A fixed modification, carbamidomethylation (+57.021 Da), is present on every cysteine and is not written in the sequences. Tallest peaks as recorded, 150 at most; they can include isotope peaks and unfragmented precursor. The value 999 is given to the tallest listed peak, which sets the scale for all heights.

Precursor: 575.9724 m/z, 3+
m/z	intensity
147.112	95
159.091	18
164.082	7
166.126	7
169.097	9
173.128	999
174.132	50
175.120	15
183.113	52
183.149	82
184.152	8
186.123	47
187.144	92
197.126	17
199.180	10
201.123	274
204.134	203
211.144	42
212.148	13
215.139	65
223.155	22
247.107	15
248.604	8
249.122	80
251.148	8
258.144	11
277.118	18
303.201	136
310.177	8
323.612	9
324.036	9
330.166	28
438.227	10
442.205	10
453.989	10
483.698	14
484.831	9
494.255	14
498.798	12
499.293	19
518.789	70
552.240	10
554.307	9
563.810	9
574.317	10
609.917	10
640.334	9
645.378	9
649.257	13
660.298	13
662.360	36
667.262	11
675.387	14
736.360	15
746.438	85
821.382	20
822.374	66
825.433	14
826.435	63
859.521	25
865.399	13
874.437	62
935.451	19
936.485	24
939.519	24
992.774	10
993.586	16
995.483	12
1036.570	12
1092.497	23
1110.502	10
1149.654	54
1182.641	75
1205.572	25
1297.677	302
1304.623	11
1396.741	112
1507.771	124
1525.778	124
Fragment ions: y1 at 147.112, a2 at 173.128, a2 isotope at 174.132, b2-H2O at 183.113, y2-H2O at 186.123, int. IT-CO at 187.144, int. IT-H2O at 197.126, b2 at 201.123, y2 at 204.134, int. IT at 215.139, int. HI-CO at 223.155, int. HI at 251.148, y3 at 303.201, b3 at 330.166, y9 2+ at 498.798, y10-H2O 2+ at 554.307, y12-H2O 2+ at 640.334, y7 at 746.438, y8 at 859.521, y11 at 1182.641, y12 at 1297.677, y13 at 1396.741, y14-H2O at 1507.771, y14 at 1525.778
Sequence: SIEVDGEHITTQIVGK
Estimated probability: 99%
Could also be: none in contention
Modifications: none
Theoretical neutral mass: 1724.8945 Da

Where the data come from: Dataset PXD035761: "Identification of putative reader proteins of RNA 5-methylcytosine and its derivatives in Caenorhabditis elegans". Organism: Caenorhabditis elegans. Recorded for this sample: material: whole worm lysate, RNA bait pulldown; time: gravid adult; medium: NGM plates with E. coli HB101. The protein sample was treated with trypsin for digestion. What were the spectra measured on? Q Exactive. Fragments with a clear isotope pattern were recalculated as singly charged ions.